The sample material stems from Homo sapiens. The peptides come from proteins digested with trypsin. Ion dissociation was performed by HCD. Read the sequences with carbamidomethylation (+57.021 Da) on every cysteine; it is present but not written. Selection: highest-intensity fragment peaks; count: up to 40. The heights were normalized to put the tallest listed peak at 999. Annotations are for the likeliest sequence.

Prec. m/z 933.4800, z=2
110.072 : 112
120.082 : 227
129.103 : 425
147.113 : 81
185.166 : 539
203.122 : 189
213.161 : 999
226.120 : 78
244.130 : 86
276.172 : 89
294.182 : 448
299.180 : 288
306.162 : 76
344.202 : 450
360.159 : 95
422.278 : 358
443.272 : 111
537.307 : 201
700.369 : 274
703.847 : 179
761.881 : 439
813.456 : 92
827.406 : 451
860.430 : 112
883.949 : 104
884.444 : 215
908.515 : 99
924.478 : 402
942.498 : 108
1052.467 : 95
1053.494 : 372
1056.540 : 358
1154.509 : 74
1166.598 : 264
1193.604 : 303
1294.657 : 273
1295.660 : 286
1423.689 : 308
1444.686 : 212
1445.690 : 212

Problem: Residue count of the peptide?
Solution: Its length is 15 residues.

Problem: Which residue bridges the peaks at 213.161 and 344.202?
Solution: The residue matching the gap of 131.041 is methionine (M), residue mass 131.040.

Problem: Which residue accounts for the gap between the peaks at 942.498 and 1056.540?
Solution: With a residue mass of 114.043, asparagine (N) matches the gap of 114.042.

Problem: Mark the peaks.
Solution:
- 213.161: b2
- 185.166: a2
- 827.406: y13^2
- 344.202: b3
- 294.182: y2
- 761.881: y12^2
- 129.103: y1-18
- 422.278: y3
- 1056.540: y8
- 1423.689: y11
- 1193.604: y9
- 1295.660: y10+i
- 700.369: y5
- 1294.657: y10
- 1166.598: b10
- 120.082: imm. F
- 884.444: y14^2+i
- 1444.686: b12
- 1445.690: b12+i
- 537.307: y4
- 860.430: b14^2
- 110.072: imm. H
- 443.272: b4
- 942.498: y7
- 883.949: y14^2
- 360.159: int MVE
- 813.456: y6
- 276.172: y2-18
- 244.130: int DK
- 147.113: y1

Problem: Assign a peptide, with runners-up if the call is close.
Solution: VLMVETHNEIYDKFK (99%)

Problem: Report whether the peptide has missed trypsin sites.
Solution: Missed sites: 1, after K13.

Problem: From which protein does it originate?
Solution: Transforming growth factor beta-1 proprotein (TGFB1, P01137), residues 111 to 125.